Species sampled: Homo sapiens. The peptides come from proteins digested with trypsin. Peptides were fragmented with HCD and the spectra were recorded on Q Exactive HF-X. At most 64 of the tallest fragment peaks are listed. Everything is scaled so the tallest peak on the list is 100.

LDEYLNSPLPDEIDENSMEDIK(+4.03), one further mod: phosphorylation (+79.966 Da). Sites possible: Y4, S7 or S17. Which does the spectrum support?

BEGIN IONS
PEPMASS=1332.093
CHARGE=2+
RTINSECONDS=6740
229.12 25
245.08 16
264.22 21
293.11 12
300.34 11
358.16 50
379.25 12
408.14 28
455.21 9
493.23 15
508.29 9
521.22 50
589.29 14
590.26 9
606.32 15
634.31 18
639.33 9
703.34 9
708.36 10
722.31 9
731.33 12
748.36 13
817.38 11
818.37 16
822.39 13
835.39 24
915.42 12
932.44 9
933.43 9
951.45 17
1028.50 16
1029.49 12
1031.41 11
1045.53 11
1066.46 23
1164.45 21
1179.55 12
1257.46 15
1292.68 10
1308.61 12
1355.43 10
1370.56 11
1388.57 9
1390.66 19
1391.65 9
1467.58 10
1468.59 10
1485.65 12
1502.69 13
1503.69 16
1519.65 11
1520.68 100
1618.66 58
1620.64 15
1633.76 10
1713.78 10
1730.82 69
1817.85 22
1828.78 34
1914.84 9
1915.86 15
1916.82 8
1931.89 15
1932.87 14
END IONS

Take b(7) at 835.39, y(13) at 1618.66 and y(15) at 1828.78: this evidence fits S17 and not S7. ion(s): b(4) at 521.22, y(13) at 1618.66 and y(15) at 1828.78 | fits: S17 | does not fit: Y4. The site is S17, and the peptide is written LDEYLNSPLPDEIDENS(+79.97)MEDIK(+4.03).

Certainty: high, 99%
Fragment matches: [(229.12, "b(2)"), (245.08, "internal DE"), (264.22, "y(2)"), (293.11, "internal EY"), (358.16, "b(3)"), (379.25, "y(3)"), (408.14, "internal DEY"), (455.21, "internal LPDE"), (493.23, "a(4)"), (508.29, "y(4)"), (521.22, "b(4)"), (606.32, "a(5)"), (634.31, "b(5)"), (639.33, "y(5)"), (708.36, "y(6)-H3PO4"), (731.33, "b(6)-NH3"), (748.36, "b(6)"), (817.38, "b(7)-H2O"), (818.37, "b(7)-NH3"), (822.39, "y(7)-H3PO4"), (835.39, "b(7)"), (915.42, "b(8)-NH3"), (932.44, "b(8)"), (951.45, "y(8)-H3PO4"), (1028.50, "b(9)-NH3"), (1031.41, "y(8)-H2O"), (1045.53, "b(9)"), (1066.46, "y(9)-H3PO4"), (1164.45, "y(9)"), (1179.55, "y(10)-H3PO4"), (1308.61, "y(11)-H3PO4"), (1388.57, "y(11)-H2O"), (1520.68, "y(13)-H3PO4"), (1618.66, "y(13)"), (1633.76, "y(14)-H3PO4"), (1730.82, "y(15)-H3PO4"), (1817.85, "y(16)-H3PO4"), (1828.78, "y(15)"), (1931.89, "y(17)-H3PO4")]